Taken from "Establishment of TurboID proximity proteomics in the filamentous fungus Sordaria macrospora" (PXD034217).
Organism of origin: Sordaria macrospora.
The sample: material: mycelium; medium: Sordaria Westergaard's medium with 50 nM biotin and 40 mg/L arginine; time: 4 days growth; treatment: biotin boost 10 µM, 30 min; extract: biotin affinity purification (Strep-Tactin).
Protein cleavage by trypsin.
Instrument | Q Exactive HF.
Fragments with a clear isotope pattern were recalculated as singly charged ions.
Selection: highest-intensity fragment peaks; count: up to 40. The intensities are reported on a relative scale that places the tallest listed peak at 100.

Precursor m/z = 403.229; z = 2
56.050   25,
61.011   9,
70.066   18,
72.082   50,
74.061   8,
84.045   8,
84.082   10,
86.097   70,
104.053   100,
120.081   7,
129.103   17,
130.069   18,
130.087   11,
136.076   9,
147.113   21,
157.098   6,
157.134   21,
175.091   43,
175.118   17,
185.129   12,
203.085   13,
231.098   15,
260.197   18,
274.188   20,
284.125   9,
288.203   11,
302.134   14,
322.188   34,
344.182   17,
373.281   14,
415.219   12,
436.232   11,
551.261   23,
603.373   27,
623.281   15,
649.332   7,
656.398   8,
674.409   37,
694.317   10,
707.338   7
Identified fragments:
y1 147.113
y2 260.197
y3 373.281
y5 603.373
y6 674.409
b2 203.085
y1-H2O 129.103
y1-NH3 130.087
y6-H2O 656.398
a2 175.091
internal TE 231.098
internal ATE-H2O 284.125
internal ATE 302.134
internal TEL 344.182
internal ATEL 415.219
imm(T) 74.061
imm(E-H2O) 84.045
imm(K-NH3) 84.082
imm(L/I) 86.097
imm(M) 104.053
Interpretation: MATELLK
Reliability: 99%
Molecular formula: C35H64N8O11S
Theoretical neutral mass: 804.4415 Da
Share of listed intensity explained: 59%
From protein: Phosphoglucomutase (SMACR_04221, A0A8S8ZTC5)
Residues: 534-540
Organism: Sordaria macrospora
Observed mass: 804.443 Da
Stretches of unproven order: T3-E4